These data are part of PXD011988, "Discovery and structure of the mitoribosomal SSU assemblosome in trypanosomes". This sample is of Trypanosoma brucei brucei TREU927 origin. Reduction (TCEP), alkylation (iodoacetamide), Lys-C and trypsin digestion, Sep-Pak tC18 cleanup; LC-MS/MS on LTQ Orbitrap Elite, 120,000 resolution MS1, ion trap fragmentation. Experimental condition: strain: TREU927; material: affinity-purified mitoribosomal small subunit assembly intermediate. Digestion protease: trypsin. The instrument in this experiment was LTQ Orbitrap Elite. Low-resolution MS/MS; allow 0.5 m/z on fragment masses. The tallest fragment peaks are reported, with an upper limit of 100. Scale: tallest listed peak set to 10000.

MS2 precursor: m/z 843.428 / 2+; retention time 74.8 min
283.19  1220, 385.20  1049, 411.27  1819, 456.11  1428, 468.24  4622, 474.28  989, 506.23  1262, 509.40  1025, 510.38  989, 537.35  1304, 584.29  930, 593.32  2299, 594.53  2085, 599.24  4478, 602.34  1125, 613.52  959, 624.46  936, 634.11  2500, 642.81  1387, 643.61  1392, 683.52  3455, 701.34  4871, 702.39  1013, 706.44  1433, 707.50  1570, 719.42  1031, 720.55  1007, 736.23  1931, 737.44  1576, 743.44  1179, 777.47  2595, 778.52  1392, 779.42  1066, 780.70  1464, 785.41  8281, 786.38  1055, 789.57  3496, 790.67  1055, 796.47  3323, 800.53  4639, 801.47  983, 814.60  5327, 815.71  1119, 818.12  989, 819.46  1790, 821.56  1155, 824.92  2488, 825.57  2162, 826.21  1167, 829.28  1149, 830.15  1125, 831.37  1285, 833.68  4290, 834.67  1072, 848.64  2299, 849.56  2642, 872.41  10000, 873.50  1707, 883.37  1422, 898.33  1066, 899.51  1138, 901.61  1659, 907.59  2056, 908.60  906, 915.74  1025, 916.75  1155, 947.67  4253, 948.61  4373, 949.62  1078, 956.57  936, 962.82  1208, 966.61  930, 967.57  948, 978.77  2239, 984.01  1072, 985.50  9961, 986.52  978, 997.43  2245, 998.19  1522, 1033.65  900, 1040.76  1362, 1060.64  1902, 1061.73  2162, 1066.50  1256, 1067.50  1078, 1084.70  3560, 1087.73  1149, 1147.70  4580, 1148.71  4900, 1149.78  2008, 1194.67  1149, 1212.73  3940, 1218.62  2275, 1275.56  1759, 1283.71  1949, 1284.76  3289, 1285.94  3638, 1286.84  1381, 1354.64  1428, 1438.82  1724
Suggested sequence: SLMAAQVLSWMGYTK (90%)
Molecular formula: C76H120N18O21S2 | Calculated mass: 1684.8317 Da | Cleavages seen: 12 of 14 | Source protein: Rhodanese domain-containing protein (Tb05.28F8.480, Q57W37) | Position in protein: 322-336 | Observed mass: 1684.841 Da
Peaks accounted for:
ion	m/z
b4-18	385.20
y3	411.27
y4	468.24
b5	474.28
b6-18	584.29
y5	599.24
b6	602.34
b7	701.34
b7 M+1	702.39
y13(2+)	743.44
y6	785.41
y6 M+1	786.38
b8-18	796.47
b8	814.60
b8 M+1	815.71
y7	872.41
y7 M+1	873.50
b9	901.61
y8	985.50
y8 M+1	986.52
y9-18	1066.50
y9	1084.70
y10	1212.73
b11	1218.62
b12	1275.56
y11	1283.71
y12	1354.64
b13	1438.82